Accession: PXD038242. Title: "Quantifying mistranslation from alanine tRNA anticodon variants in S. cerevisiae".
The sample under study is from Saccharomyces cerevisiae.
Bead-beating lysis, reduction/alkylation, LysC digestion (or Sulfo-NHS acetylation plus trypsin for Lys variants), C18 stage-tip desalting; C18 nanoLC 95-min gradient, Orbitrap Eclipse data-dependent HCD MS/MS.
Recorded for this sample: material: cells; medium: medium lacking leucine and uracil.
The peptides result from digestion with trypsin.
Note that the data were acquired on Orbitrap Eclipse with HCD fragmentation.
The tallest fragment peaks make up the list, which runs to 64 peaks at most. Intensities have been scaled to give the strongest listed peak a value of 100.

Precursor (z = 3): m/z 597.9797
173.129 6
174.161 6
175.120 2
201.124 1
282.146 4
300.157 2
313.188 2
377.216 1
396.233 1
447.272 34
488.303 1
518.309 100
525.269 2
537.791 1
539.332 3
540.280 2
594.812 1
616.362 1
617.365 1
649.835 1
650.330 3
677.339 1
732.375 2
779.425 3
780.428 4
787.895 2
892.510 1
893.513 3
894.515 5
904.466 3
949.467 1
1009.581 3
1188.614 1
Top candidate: SIQFQNK(ac)GGLHYTTR [fairly high, 90%]
Error: +6.1 ppm | Share of listed intensity explained: 13% | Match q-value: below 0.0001 | Order not shown by the fragments: S1-I2, F4-Q5, G8-L10
Peaks accounted for: a2 173.129, y1 175.120, b2 201.124, y3 377.216, y9^2 537.791, y4 540.280, y10^2 594.812, y11-H2O^2 649.835, y11-NH3^2 650.330, y5 677.339, y12^2 732.375, y13-NH3^2 787.895, y8 904.466, y10 1188.614